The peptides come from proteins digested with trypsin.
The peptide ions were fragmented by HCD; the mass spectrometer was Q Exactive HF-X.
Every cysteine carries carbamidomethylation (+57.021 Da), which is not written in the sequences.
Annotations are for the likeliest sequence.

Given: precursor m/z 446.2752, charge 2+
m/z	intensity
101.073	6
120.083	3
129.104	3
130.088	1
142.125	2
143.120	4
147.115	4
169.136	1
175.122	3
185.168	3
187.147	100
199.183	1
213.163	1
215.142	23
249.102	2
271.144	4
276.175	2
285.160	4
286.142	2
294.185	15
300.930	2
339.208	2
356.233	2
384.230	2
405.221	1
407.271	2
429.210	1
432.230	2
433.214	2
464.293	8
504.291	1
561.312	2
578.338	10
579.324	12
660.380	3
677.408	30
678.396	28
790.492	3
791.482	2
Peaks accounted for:
ion	m/z
y1	147.115
y2	294.185
y3	407.271
y4	464.293
y5	578.338
y6	677.408
y6++	339.208
y7	790.492
b2	215.142
y1-H2O	129.104
y1-NH3	130.088
y2-H2O	276.175
y5-NH3	561.312
y6-NH3	660.380
a2	187.147
int. LV-CO	185.168
int. LV	213.163
int. VNG	271.144
int. NGL	285.160
int. LVNG	384.230
int. NGLF	432.230
imm. F	120.083
Putative peptide: TLVNGLFK
Probability: 99%
Close rivals: nothing close
Modifications: none
Theoretical neutral mass: 890.5226 Da
Backbone bonds with an ion: 7 of 7
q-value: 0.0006
Measured neutral mass: 890.536 Da